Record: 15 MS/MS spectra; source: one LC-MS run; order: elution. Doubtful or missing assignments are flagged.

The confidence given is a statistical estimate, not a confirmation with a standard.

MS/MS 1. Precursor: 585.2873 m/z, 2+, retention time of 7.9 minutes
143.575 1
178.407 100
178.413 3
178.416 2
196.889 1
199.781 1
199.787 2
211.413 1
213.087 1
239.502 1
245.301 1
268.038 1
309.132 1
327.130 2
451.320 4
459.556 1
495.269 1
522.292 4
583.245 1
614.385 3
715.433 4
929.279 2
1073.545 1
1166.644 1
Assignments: -
Peptide: unknown
Neutral mass: 1168.560 Da

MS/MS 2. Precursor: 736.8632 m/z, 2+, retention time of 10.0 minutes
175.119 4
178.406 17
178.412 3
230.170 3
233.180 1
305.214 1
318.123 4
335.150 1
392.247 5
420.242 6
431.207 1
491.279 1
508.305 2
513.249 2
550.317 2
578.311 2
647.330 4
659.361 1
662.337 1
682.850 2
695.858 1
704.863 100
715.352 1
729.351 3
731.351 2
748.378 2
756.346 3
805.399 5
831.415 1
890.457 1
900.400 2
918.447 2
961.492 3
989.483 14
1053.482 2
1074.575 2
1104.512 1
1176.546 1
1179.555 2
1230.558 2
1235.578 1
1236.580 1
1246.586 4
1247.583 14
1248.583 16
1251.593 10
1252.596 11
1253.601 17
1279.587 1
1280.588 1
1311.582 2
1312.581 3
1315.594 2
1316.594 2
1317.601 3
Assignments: y1 = 175.119, y2 = 335.150, y5 = 647.330, y6 = 748.378, y9 = 1053.482, b1 = 420.242, b2 = 491.279, b3 = 578.311, y2-17 = 318.123, y3-17 = 431.207, y6-17 = 731.351, y7-64 = 831.415, y8-64 = 918.447, y9-64 = 989.483, b6-64 = 890.457, b7-64 = 961.492, b8-64 = 1074.575, b9-18 = 1280.588, a1 = 392.247, a3 = 550.317, p-64^2+ = 704.863, whole tag = 305.214
Peptide: [+304.2071]-DASM[+15.9949]TQALC[+57.0215]R [very likely]
Modifications: a TMTpro tag on the N-terminus, oxidation on M4 and carbamidomethylation on C9 | Formula: C52[13C]7H102N16[15N]2O21S2 | Explained intensity: 53% | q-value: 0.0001 | Neutral mass: 1471.712 Da

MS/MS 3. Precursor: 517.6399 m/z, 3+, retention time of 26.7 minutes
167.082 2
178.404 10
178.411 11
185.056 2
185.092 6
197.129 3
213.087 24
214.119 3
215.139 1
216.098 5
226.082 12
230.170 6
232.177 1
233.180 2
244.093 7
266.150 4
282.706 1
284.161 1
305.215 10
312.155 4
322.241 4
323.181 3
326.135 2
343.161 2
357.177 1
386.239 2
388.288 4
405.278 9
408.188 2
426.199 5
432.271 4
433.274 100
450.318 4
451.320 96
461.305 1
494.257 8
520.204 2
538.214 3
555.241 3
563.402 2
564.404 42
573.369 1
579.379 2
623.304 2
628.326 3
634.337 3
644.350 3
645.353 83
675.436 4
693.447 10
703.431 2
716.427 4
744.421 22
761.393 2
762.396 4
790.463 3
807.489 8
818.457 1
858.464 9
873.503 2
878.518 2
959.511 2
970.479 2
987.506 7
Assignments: y1 = 451.320, y2 = 564.404, y2^2+ = 282.706, y3 = 693.447, y4 = 807.489, b1 = 433.274, b3 = 645.353, b4 = 744.421, b5 = 858.464, b6 = 987.506, y3-18 = 675.436, y4-17 = 790.463, b3-17 = 628.326, b6-17 = 970.479, a1 = 405.278, a4 = 716.427, a6 = 959.511, PD-28 internal = 185.092, PD internal = 213.087, VN internal = 214.119, NE-28 internal = 216.098, NE-18 internal = 226.082, NE internal = 244.093, PDV internal = 312.155, VNE internal = 343.161, NEL internal = 357.177, PDVN internal = 426.199, PDVNE internal = 555.241, whole tag = 305.215
Peptide: [+304.2071]-QPDVNELK[+304.2071] [near certain]
Modifications: a TMTpro tag on the N-terminus and a TMTpro tag on K8 | Formula: C56[13C]14H117N13[15N]4O21 | Explained intensity: 82% | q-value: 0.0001 | Neutral mass: 1549.898 Da

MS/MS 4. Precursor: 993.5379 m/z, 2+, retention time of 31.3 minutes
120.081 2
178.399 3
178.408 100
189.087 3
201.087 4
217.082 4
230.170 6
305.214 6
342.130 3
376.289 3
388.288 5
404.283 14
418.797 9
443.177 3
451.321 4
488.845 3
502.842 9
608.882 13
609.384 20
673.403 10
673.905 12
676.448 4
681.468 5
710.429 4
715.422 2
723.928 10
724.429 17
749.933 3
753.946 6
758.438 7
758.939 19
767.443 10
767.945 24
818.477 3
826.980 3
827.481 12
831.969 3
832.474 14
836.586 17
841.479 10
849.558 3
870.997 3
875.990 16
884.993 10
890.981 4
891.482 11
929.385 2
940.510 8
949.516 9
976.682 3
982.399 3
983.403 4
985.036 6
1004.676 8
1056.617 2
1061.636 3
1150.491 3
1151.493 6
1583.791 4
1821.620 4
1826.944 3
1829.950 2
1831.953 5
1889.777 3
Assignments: -
Peptide: not identified
Neutral mass: 1985.061 Da

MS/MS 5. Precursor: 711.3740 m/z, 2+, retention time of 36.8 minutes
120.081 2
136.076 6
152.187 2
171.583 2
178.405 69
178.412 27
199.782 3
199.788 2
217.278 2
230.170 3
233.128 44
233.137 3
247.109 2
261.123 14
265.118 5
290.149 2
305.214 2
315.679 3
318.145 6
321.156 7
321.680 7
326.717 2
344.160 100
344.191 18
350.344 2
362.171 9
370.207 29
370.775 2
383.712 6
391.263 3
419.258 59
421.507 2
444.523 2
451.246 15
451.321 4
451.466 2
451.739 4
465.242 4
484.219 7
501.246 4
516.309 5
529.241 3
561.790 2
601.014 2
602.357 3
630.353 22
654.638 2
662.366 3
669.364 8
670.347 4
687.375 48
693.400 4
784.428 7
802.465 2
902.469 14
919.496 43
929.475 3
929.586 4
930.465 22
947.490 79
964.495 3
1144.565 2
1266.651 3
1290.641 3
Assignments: -
Peptide: none found
Neutral mass: 1420.733 Da

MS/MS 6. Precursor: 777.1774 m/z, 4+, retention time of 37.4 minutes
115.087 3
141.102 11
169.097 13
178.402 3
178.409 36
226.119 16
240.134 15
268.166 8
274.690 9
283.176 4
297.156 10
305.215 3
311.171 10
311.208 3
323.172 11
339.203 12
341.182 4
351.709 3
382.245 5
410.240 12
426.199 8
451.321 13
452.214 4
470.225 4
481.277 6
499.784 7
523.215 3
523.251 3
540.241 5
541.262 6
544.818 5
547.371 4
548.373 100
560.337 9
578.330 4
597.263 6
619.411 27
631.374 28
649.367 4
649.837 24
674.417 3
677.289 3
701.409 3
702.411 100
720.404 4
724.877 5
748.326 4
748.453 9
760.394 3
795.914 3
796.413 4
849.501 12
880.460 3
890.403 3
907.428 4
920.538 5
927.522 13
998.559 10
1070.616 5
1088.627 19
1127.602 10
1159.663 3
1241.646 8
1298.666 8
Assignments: -
Peptide: no peptide assigned
Neutral mass: 3104.680 Da

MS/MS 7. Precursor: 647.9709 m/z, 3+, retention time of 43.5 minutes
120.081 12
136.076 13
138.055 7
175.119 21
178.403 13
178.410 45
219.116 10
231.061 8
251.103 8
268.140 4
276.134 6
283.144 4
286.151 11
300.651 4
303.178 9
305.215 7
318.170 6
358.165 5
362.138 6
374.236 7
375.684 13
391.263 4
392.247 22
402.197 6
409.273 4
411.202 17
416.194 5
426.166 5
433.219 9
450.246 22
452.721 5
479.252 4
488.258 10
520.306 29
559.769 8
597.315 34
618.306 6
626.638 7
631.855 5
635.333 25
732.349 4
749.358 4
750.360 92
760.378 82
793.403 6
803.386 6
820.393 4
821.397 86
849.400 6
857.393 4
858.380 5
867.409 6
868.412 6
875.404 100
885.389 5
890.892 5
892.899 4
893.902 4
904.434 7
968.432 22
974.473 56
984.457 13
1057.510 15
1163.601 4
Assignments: y1 = 175.119, y2 = 303.178, y3 = 450.246, y4 = 597.315, y5 = 760.378, y6 = 875.404, y7 = 974.473, b1 = 392.247, b2 = 520.306, b3 = 635.333, b4 = 750.360, b5 = 821.397, b6 = 968.432, y2-17 = 286.151, y3-17 = 433.219, y6-18 = 857.393, y6-17 = 858.380, y8-64 = 1057.510, b3-17 = 618.306, b4-18 = 732.349, b5-18 = 803.386, b6-64 = 904.434, a5 = 793.403, p-64^3+ = 626.638, DD internal = 231.061, FQ internal = 276.134, M[+15.9949]VD internal = 362.138, DYF internal = 426.166, immonium F = 120.081, immonium Y = 136.076, whole tag = 305.215
Peptide: [+304.2071]-SQDDAM[+15.9949]VDYFFQR [near certain]
Modifications: a TMTpro tag on the N-terminus and oxidation on M6 | Formula: C79[13C]7H125N19[15N]2O28S | Explained intensity: 74% | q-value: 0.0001 | Neutral mass: 1940.891 Da

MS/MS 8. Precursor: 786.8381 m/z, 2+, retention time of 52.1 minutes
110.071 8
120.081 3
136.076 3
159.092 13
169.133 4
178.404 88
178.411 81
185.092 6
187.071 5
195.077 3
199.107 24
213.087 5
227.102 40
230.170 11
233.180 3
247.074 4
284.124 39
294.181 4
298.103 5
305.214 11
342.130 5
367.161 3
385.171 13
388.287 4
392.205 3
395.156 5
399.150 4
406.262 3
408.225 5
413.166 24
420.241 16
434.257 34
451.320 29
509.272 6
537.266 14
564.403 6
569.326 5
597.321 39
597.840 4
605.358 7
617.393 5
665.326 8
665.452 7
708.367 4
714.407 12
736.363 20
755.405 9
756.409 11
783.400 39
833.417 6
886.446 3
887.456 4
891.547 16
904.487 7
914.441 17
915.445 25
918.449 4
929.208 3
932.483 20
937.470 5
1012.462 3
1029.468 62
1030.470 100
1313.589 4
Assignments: -
Peptide: none found
Neutral mass: 1571.662 Da

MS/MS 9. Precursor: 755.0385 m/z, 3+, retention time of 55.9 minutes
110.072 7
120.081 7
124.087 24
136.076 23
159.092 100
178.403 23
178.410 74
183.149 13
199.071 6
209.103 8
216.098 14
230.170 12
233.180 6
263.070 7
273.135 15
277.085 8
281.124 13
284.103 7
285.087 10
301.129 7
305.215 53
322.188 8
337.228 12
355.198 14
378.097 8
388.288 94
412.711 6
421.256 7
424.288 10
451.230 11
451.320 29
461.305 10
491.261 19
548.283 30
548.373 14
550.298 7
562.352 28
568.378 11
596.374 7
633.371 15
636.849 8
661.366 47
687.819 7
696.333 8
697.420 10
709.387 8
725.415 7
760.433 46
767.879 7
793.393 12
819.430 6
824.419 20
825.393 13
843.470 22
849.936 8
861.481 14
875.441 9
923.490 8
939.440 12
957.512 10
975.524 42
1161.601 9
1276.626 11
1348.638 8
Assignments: -
Peptide: no reliable match
Neutral mass: 2262.094 Da

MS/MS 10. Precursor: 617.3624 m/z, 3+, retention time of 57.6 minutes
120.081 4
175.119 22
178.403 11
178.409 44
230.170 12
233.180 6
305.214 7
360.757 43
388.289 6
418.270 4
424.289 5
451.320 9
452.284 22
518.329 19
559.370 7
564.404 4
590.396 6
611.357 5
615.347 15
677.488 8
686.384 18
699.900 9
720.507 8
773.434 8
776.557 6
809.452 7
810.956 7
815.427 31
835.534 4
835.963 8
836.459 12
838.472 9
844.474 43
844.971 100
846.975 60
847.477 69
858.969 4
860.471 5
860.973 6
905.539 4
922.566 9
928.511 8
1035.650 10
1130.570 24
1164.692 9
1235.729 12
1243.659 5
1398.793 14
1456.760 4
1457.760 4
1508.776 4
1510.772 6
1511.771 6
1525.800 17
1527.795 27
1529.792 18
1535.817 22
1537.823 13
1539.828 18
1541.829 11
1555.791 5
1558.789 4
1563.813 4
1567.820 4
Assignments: y1 = 175.119, y3 = 720.507, y3^2+ = 360.757, y4 = 835.534, y4^2+ = 418.270, y5 = 922.566, y6 = 1035.650, y6^2+ = 518.329, y7 = 1164.692, y8 = 1235.729, y9 = 1398.793, y9^2+ = 699.900, b1 = 452.284, b2 = 615.347, b3 = 686.384, b4 = 815.427, b5 = 928.511, b7 = 1130.570, b8 = 1243.659, y2-17 = 590.396, y5-17 = 905.539, a1 = 424.289, p-18^3+ = 611.357, immonium F = 120.081, whole tag = 305.214
Peptide: [+304.2071]-FYAELSDLK[+304.2071]R [near certain]
Modifications: a TMTpro tag on the N-terminus and a TMTpro tag on K9 | Formula: C73[13C]14H138N16[15N]4O23 | Explained intensity: 34% | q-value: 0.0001 | Neutral mass: 1849.065 Da

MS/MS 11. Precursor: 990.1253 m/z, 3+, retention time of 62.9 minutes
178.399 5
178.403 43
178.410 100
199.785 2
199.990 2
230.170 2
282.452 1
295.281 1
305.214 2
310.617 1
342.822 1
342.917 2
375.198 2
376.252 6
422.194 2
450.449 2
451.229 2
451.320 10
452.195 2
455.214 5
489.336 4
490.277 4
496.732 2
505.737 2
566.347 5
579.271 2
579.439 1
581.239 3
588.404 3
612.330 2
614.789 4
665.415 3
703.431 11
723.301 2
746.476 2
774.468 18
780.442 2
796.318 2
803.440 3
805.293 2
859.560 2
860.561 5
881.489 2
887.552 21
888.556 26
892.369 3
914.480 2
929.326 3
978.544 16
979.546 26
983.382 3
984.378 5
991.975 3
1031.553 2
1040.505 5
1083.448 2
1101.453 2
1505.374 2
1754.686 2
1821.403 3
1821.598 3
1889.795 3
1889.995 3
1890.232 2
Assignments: y6 = 803.440, y8 = 1031.553, b3 = 612.330, b4^2+ = 375.198, b5^2+ = 455.214, b6^2+ = 505.737, b7^2+ = 579.271, b8^2+ = 614.789, y7-17^2+ = 451.229, b6-18^2+ = 496.732, whole tag = 305.214
Peptide: [+304.2071]-YSGHC[+57.0215]TFAYC[+57.0215]QEEIDVWTLER [very likely]
Modifications: a TMTpro tag on the N-terminus, carbamidomethylation on C5 and carbamidomethylation on C10 | Formula: C125[13C]7H191N31[15N]2O41S2 | Explained intensity: 7% | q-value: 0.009 | Neutral mass: 2967.354 Da

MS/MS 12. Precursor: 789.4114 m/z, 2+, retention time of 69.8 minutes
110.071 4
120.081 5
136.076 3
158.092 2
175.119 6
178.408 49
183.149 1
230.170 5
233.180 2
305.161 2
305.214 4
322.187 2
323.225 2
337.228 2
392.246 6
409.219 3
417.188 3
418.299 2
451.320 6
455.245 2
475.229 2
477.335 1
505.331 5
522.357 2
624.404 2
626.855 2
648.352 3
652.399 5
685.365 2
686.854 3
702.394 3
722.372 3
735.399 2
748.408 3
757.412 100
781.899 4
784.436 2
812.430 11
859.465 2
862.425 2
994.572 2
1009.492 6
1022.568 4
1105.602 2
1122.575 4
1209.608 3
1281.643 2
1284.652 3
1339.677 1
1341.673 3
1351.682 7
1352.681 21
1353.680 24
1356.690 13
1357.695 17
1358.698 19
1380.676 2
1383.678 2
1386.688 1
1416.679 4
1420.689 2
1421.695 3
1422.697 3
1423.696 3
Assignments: y1 = 175.119, y2 = 322.187, y3 = 409.219, b1 = 392.246, b2 = 505.331, b3 = 652.399, b4 = 812.430, b6 = 1022.568, y1-17 = 158.092, y2-17 = 305.161, y6-64 = 702.394, y7-64 = 862.425, y8-64 = 1009.492, y9-64 = 1122.575, b7-64 = 1105.602, a2 = 477.335, a3 = 624.404, a4 = 784.436, a6 = 994.572, p-64^2+ = 757.412, immonium F = 120.081, whole tag = 305.214
Peptide: [+304.2071]-SIFC[+57.0215]PLM[+15.9949]SFR [very likely]
Modifications: a TMTpro tag on the N-terminus, carbamidomethylation on C4 and oxidation on M7 | Formula: C65[13C]7H113N15[15N]2O18S2 | Explained intensity: 43% | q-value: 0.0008 | Neutral mass: 1576.808 Da

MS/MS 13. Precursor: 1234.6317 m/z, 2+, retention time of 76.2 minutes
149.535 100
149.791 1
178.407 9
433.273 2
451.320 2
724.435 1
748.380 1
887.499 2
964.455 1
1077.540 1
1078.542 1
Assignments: y1 = 451.320, y3 = 724.435, y4 = 887.499, b1 = 433.273, b4 = 748.380, b6 = 964.455, b7 = 1077.540, b7 13C = 1078.542
Peptide: [+304.2071]-QAEDSELFELDYC[+57.0215]LK[+304.2071] [very likely]
Modifications: a TMTpro tag on the N-terminus, carbamidomethylation on C13 and a TMTpro tag on K15 | Formula: C97[13C]14H172N20[15N]4O36S | Explained intensity: 10% | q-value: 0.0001 | Neutral mass: 2467.249 Da

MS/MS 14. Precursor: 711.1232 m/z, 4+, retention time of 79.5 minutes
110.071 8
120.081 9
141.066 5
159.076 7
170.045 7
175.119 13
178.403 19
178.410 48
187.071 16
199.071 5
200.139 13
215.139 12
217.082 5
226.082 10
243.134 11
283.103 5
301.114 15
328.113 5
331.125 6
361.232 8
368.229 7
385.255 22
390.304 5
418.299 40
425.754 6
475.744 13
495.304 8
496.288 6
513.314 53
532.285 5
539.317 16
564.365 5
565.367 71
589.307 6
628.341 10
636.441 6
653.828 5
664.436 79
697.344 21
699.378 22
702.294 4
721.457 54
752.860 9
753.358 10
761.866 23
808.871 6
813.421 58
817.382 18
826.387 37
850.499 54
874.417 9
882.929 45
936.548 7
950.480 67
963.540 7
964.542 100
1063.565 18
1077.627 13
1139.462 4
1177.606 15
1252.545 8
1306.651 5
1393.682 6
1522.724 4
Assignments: -
Peptide: no reliable match
Neutral mass: 2840.464 Da

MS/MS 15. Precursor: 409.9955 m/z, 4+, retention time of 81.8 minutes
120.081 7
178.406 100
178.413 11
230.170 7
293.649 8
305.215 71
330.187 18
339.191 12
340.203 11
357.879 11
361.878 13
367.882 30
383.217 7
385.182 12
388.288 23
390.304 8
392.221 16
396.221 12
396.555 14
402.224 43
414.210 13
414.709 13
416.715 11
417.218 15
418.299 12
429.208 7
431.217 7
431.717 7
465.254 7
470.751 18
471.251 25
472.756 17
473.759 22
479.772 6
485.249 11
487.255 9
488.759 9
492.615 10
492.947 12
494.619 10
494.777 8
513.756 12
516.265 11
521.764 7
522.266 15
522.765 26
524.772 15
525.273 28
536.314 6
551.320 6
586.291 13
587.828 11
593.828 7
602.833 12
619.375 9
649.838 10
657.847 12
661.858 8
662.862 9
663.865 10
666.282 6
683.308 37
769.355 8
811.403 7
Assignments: -
Peptide: no reliable match
Neutral mass: 1635.953 Da

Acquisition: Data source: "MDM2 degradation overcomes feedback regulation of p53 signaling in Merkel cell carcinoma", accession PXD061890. The sample analysed here came from Homo sapiens. Digest: trypsin. Setup: Orbitrap Fusion Lumos, HCD.